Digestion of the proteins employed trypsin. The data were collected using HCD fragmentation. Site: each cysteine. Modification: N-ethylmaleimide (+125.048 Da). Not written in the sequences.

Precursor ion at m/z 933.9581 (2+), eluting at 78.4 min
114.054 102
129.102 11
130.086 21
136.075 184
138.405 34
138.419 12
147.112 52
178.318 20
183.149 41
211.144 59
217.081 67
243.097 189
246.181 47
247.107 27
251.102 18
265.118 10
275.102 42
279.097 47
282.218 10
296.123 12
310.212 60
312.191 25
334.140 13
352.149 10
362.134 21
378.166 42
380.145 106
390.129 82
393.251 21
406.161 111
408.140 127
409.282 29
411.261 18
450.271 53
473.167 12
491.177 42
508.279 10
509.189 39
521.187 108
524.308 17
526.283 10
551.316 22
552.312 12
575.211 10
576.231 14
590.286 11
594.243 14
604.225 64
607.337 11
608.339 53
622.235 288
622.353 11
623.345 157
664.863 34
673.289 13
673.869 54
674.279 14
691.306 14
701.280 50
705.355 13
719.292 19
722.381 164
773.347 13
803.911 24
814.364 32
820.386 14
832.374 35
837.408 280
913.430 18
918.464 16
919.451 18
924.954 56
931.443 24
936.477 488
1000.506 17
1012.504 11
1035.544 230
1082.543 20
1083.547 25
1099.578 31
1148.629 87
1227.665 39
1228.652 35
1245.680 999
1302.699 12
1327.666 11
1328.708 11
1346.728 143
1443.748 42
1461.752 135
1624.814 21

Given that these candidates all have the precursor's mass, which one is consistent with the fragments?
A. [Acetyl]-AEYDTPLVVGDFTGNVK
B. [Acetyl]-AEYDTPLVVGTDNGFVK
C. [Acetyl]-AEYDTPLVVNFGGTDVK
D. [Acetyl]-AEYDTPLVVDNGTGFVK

Answer: D
b and y ions that find a matching peak: 20 for A, 22 for B, 20 for C and 25 for D.

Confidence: 0.99
Peak identities:
- y_12, 1245.68
- y_9, 936.48
- b_5, 622.24
- y_8, 837.41
- y_10, 1035.54
- b_2, 243.10
- immonium Y, 136.08
- y_7, 722.38
- y_12++, 623.35
- y_13, 1346.73
- y_14, 1461.75
- internal EYD, 408.14
- b_3, 406.16
- b_4, 521.19
- internal YDT, 380.15
- b_1, 114.05
- y_11, 1148.63
- internal EYD-H2O, 390.13
- internal DT, 217.08
- b_5-H2O, 604.23
- internal PLV, 310.21
- internal PL, 211.14
- parent-H2O++, 924.95
- y_13++, 673.87
- y_6, 608.34
- y_4, 450.27
- y_1, 147.11
- b_6-H2O, 701.28
- y_2, 246.18
- internal YD, 279.10
- y_14-H2O, 1443.75
- a_3, 378.17
- internal PL-CO, 183.15
- internal EYDT, 509.19
- y_12-H2O, 1227.67
- y_12-NH3, 1228.65
- b_7, 832.37
- y_13-H2O++, 664.86
- b_7-H2O, 814.36
- internal PLVV, 409.28
- internal TPL, 312.19
- y_15-H2O++, 803.91
- b_8, 931.44
- y_5, 551.32
- y_15, 1624.81
- y_3, 393.25
- y_1-NH3, 130.09
- internal YDT-H2O, 362.13
- b_6, 719.29
- internal YD-CO, 251.10
- y_9-NH3, 919.45
- internal TPLV, 411.26
- b_8-H2O, 913.43
- internal PLVVD, 524.31
- y_9-H2O, 918.46
- a_5, 594.24
- y_8-NH3, 820.39
- y_7-NH3, 705.36
- y_1-H2O, 129.10
- y_13-H2O, 1328.71
- b_9-H2O, 1012.50